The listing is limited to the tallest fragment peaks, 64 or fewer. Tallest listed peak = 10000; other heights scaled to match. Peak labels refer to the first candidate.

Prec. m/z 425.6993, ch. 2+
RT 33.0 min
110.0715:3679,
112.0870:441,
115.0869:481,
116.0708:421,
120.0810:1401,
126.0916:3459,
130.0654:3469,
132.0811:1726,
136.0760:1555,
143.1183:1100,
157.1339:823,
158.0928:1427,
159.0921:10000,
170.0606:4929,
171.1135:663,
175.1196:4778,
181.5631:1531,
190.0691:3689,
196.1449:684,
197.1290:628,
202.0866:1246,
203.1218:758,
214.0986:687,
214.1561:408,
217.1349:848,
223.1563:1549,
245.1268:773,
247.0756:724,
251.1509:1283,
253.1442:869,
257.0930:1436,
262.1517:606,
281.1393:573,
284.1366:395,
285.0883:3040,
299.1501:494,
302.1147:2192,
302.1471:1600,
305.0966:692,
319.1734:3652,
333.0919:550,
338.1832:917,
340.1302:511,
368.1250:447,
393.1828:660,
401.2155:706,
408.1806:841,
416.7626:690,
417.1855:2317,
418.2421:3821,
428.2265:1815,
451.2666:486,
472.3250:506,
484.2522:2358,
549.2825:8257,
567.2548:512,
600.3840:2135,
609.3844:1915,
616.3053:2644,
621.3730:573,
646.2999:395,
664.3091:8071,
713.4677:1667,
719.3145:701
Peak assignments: 112.0870 [Imm-R-NH3] | 158.0928 [y1-NH3] | 159.0921 [Imm-W] | 175.1196 [y1] | 245.1268 [y2-NH3] | 247.0756 [internal-DM] | 262.1517 [y2] | 302.1147 [b2] | 302.1471 [y3-NH3] | 319.1734 [y3] | 401.2155 [y4-NH3] | 417.1855 [prec-NH3++] | 418.2421 [y4] | 549.2825 [y5] | 646.2999 [y6-H2O] | 664.3091 [y6]
Likeliest peptide: WDMVGSR
Posterior probability: 99%
Other contenders: none close
Chemical formula: C36H55N11O11S; Theoretical neutral mass: 849.3803 Da; Precursor error: +4.4 ppm; Bond coverage: 6 of 6; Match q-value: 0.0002; From protein: Importin beta SMX1 (SXM1, Q04175); Residues: 156-162; Taxon: Saccharomyces cerevisiae; Measured neutral mass: 849.384 Da; Order taken from the database: none

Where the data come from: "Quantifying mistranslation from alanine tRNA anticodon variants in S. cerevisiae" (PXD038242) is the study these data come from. The specimen is from Saccharomyces cerevisiae. Conditions of this sample: material: cells; medium: medium lacking leucine and uracil. The digest was prepared with trypsin. Instrument and fragmentation method: Orbitrap Eclipse, HCD.